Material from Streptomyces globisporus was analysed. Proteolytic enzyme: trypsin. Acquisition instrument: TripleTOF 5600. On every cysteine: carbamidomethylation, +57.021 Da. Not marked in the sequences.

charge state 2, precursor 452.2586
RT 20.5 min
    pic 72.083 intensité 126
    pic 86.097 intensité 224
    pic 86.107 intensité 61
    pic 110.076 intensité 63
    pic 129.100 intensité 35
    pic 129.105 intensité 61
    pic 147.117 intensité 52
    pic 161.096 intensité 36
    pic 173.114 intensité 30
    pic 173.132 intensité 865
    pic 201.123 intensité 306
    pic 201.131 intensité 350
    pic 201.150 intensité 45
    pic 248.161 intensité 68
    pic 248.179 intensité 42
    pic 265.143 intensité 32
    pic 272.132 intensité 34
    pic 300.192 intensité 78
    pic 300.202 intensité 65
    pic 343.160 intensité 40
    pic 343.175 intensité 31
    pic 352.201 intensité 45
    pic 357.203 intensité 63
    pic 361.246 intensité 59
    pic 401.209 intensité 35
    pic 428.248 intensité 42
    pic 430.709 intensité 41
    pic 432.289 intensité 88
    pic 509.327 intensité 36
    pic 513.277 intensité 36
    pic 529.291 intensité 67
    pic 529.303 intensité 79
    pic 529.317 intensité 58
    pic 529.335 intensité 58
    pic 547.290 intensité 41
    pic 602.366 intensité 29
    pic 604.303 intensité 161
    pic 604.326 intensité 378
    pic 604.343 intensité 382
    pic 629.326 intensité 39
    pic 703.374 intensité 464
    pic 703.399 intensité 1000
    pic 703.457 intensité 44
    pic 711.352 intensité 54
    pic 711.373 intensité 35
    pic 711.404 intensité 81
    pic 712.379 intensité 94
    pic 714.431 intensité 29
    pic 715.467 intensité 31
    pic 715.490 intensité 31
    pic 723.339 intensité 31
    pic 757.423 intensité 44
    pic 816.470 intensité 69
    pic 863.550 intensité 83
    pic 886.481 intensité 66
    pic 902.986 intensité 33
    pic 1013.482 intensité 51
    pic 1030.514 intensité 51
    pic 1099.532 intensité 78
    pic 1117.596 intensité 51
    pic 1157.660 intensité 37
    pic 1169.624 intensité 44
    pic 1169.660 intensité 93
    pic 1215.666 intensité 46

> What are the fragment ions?
703.399 y7 | 604.326 y6 | 201.123 b2 | 86.097 imm L/I | 72.083 imm V | 432.289 y4 | 529.303 y5-H2O | 300.192 b3 | 816.470 y8 | 248.161 y2 | 361.246 y3 | 352.201 y7^2 | 757.423 b8 | 343.160 int(VGDA)

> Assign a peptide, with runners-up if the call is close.
SLVGDALTK
Reliability: firm